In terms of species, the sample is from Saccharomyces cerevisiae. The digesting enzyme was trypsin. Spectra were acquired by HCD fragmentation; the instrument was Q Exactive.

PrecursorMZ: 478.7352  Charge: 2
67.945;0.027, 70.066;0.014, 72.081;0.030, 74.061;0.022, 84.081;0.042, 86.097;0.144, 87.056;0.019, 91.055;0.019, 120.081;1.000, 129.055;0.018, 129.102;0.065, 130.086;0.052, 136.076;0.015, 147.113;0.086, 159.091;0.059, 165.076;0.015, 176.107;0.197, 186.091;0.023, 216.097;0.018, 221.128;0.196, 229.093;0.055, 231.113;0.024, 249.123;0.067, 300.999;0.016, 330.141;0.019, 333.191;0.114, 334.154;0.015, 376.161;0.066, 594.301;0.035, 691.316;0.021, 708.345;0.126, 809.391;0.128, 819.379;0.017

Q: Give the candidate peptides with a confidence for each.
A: FTNNFWK
Posterior probability: 99%
Lower-ranked matches: none close

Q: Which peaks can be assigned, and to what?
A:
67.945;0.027 ?, 70.066;0.014 ?, 72.081;0.030 ?, 74.061;0.022 imm T, 84.081;0.042 imm K-NH3, 86.097;0.144 ?, 87.056;0.019 imm N, 91.055;0.019 ?, 120.081;1.000 imm F, 129.055;0.018 ?, 129.102;0.065 y1-H2O, 130.086;0.052 y1-NH3, 136.076;0.015 ?, 147.113;0.086 y1, 159.091;0.059 imm W, 165.076;0.015 ?, 176.107;0.197 ?, 186.091;0.023 ?, 216.097;0.018 int. TN, 221.128;0.196 a2, 229.093;0.055 int. NN, 231.113;0.024 b2-H2O, 249.123;0.067 b2, 300.999;0.016 ?, 330.141;0.019 int. TNN, 333.191;0.114 y2, 334.154;0.015 int. FW, 376.161;0.066 int. NNF, 594.301;0.035 y4, 691.316;0.021 y5-NH3, 708.345;0.126 y5, 809.391;0.128 y6, 819.379;0.017 ?

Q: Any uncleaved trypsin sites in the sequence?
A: Count: 0.

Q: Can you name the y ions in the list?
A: y1, y2, y4, y5 and y6.

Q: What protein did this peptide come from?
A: 60S ribosome subunit biogenesis protein NOP8 (NOP8, Q08287), residues 185 to 191.